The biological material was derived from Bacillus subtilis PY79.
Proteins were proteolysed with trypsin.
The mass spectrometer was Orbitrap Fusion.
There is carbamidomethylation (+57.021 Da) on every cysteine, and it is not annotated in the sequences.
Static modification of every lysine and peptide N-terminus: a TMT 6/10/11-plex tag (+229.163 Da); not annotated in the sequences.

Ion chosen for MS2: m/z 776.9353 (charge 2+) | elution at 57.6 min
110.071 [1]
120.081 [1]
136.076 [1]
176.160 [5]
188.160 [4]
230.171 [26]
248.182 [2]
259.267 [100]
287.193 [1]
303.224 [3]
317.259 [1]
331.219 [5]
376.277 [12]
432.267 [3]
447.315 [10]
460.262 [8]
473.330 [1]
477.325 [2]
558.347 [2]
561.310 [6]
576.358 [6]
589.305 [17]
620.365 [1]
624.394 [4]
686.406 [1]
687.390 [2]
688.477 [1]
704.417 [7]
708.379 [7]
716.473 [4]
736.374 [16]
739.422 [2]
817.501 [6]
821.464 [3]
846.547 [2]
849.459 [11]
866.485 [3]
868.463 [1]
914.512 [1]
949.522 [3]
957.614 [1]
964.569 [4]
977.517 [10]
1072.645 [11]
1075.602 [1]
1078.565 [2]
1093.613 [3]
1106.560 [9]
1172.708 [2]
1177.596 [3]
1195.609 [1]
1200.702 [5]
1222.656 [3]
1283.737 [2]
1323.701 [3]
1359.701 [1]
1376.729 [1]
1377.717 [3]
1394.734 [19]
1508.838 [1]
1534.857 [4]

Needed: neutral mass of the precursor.
Neutral mass: 1551.856 Da; formula: (m/z − 1.00728) × 2.

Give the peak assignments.
376.277 (y_1 +K) | 447.315 (y_2 +A) | 576.358 (y_3 +E) | 704.417 (y_4 +Q) | 817.501 (y_5 +L) | 964.569 (y_6 +F) | 1093.613 (y_7 +E) | 1222.656 (y_8 +E) | 331.219 (b_1 +T) | 460.262 (b_2 +E) | 589.305 (b_3 +E) | 736.374 (b_4 +F) | 849.459 (b_5 +L) | 977.517 (b_6 +Q) | 1106.560 (b_7 +E) | 1177.596 (b_8 +A) | 558.347 (y_3-H2O) | 686.406 (y_4-H2O) | 687.390 (y_4-NH3) | 1075.602 (y_7-H2O) | 303.224 (a_1) | 432.267 (a_2) | 561.310 (a_3) | 708.379 (a_4) | 821.464 (a_5) | 949.522 (a_6) | 1078.565 (a_7) | 120.081 (F immonium) | 230.171 (cleaved tag)

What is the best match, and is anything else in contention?
TEEFLQEAK
Estimated confidence: 0.99

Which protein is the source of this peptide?
6-phosphogluconate dehydrogenase, NADP(+)-dependent, decarboxylating (gndA, P80859), residues 39 to 47.

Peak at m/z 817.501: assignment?
The ion at m/z 817.501 is y_5, corresponding to the last 5 residues (LQEAK), charge 1+.

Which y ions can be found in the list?
y1, y2, y3, y4, y5, y6, y7 and y8.